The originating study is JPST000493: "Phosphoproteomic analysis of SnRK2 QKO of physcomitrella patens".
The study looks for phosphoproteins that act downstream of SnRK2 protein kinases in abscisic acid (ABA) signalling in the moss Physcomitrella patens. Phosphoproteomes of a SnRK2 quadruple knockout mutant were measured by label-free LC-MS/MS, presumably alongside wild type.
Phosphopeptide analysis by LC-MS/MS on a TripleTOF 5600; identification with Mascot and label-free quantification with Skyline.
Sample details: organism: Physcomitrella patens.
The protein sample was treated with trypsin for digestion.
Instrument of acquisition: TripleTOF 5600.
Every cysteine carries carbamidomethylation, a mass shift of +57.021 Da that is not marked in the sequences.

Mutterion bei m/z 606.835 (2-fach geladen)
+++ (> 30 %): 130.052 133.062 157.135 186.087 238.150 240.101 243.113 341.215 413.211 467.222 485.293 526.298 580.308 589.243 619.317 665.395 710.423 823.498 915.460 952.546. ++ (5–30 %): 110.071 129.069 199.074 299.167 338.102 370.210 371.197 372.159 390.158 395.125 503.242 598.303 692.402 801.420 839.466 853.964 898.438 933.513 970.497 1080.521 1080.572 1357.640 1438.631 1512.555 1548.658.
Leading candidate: ALINAGGIIEQN (almost certain)
Elemental formula: C52H89N15O18 | Theoretical neutral mass: 1211.6510 Da | Cleavages seen: 6 of 11 | Measured neutral mass: 1211.655 Da | Peptide ends: one end was not made by the enzyme | Residues the ladder does not order: A1-I3, A5-I8
Interpreted peaks: 133.062 [y1] | 157.135 [a2] | 186.087 [AGG internal] | 390.158 [y3] | 503.242 [y4] | 580.308 [b7-NH3] | 692.402 [b8-H2O] | 710.423 [b8] | 801.420 [y8] | 823.498 [b9] | 898.438 [y9-NH3] | 915.460 [y9] | 952.546 [b10]